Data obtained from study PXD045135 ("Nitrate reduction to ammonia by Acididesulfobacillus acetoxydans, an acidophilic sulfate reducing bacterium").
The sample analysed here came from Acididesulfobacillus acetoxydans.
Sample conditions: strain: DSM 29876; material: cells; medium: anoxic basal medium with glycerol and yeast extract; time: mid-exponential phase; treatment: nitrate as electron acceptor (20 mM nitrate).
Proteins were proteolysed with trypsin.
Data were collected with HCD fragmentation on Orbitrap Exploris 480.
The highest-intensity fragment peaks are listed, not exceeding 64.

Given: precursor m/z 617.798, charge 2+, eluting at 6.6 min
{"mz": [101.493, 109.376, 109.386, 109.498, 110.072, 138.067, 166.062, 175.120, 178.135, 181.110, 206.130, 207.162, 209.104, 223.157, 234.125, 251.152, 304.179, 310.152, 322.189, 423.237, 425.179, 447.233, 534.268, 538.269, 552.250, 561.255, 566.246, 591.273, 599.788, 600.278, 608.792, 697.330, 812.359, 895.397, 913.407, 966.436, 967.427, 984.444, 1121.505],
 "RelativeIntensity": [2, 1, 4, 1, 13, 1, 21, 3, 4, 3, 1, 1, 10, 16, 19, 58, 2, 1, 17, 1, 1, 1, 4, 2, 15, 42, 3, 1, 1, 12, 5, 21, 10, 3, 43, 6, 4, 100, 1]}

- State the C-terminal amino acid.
  R = arginine.

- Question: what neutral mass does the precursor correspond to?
  It is 1233.581 Da, since (m/z − 1.00728) × 2 gives that value.

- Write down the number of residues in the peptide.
  The peptide has 11 residues.

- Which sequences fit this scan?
  #1 LHATDYSNASR 99%

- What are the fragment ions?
  984.44 (y9), 251.15 (b2), 913.41 (y8), 561.26 (y10++), 697.33 (y6), 322.19 (b3), 223.16 (a2), 552.25 (y10-H2O++), 110.07 (Imm-H), 812.36 (y7), 209.10 (int(HA)), 966.44 (y9-H2O), 608.79 (prec-H2O++), 534.27 (y5), 895.40 (y8-H2O), 175.12 (y1), 181.11 (int(HA-CO)), 538.27 (b5), 304.18 (b3-H2O), 423.24 (b4), 1121.51 (y10), 425.18 (int(HATD)), 447.23 (y4), 310.15 (int(HAT))

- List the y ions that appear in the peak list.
  y1, y4, y5, y6, y7, y8, y9 and y10.